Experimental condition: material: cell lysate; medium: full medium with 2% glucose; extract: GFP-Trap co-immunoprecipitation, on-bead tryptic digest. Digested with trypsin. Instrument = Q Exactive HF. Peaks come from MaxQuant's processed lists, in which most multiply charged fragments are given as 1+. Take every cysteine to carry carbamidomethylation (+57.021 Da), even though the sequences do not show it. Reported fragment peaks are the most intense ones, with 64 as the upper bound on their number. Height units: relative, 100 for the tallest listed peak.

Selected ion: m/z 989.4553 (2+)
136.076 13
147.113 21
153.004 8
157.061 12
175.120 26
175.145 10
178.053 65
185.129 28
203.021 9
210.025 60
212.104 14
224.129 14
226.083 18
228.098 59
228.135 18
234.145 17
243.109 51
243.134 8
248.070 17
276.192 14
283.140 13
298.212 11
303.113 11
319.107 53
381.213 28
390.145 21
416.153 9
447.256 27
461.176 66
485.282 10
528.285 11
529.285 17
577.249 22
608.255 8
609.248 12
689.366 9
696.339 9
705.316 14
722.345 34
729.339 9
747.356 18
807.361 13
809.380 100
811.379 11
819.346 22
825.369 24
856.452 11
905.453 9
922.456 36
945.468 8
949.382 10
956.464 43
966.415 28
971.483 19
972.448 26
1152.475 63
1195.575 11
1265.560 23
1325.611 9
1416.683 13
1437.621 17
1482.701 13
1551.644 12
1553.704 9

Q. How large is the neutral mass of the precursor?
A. 1976.896 Da. Working: subtract the proton mass 1.00728 from the m/z, then multiply by 2.

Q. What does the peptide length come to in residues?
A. Its length is 17 residues.

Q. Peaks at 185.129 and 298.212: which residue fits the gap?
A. The gap amounts to 113.083; the matching residue is leucine or isoleucine (L/I) at residue mass 113.084.

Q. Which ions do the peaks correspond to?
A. 1152.475 y9; 966.415 y7; 185.129 b2; 175.120 y1; 1265.560 y10; 577.249 y4; 819.346 y6; 1437.621 y12; 705.316 y5; 1551.644 y13; 298.212 b3; 949.382 y7-NH3

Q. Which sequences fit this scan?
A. IALENGDLGEFNQCQNR
Match confidence: 0.99
Runners-up: nothing close

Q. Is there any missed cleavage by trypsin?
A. No missed cleavages.

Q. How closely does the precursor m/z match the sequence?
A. With a calculated m/z of 989.4578, the error comes to -2.5 ppm.

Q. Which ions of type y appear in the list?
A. y1, y4, y5, y6, y7, y9, y10, y12 and y13.